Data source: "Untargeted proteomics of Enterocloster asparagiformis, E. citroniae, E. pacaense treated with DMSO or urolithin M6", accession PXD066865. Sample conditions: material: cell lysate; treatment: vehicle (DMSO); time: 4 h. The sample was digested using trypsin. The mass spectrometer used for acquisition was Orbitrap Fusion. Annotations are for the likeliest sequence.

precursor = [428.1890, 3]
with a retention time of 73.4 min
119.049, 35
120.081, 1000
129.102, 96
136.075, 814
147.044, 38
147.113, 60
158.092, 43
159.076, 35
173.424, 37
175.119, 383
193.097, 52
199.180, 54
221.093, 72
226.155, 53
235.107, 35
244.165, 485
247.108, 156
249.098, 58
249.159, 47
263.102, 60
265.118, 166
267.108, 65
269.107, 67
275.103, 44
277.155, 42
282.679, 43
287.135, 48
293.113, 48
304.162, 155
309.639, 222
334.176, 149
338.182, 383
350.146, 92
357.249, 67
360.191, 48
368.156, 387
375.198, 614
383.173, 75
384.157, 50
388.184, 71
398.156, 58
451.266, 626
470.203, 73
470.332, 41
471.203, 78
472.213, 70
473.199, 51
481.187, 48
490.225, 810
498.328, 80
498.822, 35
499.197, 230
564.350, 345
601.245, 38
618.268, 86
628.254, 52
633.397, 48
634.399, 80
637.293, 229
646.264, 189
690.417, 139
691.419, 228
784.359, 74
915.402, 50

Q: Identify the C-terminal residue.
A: Arginine (R)

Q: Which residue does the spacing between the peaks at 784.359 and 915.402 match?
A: Difference 131.043, in line with methionine (M) (residue mass 131.040).

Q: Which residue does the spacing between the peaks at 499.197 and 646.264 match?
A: The gap equals 147.067 and corresponds to phenylalanine (F), which has a residue mass of 147.068.

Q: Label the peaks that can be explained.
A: Imm-F = 120.081, y4 = 490.225, y3 = 375.198, b3 = 368.156, y1 = 175.119, b4 = 499.197, y5 = 637.293, b5 = 646.264, y2 = 304.162, b3-H2O = 350.146, a5 = 618.268, a4 = 471.203, y6 = 784.359, y4-H2O = 472.213, int HM = 269.107, int EH = 267.108, int FD = 263.102, int EH-H2O = 249.098, b5-H2O = 628.254, y4-NH3 = 473.199, y7 = 915.402, y2-NH3 = 287.135, b4-H2O = 481.187, y1-NH3 = 158.092, int FD-CO = 235.107

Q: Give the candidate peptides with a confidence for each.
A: TEHMFFDAER - 99%
Apparently also in the isolation window: YGYIIPK (2+), giving y1 = 147.113, b2 = 221.093, y2 = 244.165, y3 = 357.249, b3 = 384.157, y4 = 470.332, y5 = 633.397, y6 = 690.417